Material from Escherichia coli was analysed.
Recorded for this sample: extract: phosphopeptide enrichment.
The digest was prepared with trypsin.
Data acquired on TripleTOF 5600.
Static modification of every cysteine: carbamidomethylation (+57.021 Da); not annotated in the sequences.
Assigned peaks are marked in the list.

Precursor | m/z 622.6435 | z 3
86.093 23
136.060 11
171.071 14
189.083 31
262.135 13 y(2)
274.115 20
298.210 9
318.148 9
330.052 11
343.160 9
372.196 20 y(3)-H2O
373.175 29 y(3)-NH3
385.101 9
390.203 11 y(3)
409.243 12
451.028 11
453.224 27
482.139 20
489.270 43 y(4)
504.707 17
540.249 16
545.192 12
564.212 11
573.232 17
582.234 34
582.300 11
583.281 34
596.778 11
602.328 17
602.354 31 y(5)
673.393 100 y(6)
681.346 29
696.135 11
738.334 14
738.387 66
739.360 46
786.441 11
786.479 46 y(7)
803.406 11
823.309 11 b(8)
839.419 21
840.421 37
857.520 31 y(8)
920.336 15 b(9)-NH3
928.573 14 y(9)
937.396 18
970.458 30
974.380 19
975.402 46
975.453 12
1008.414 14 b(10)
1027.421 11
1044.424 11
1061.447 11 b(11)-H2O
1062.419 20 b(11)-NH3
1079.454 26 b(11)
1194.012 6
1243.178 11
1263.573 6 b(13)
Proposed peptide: SGNANTDYNAAIALVQDK selected as M+1 (fairly confident, 85%)
PTMs: none
Monoisotopic mass: 1863.8963 Da
Order taken from the database: S1-Y8, D17-K18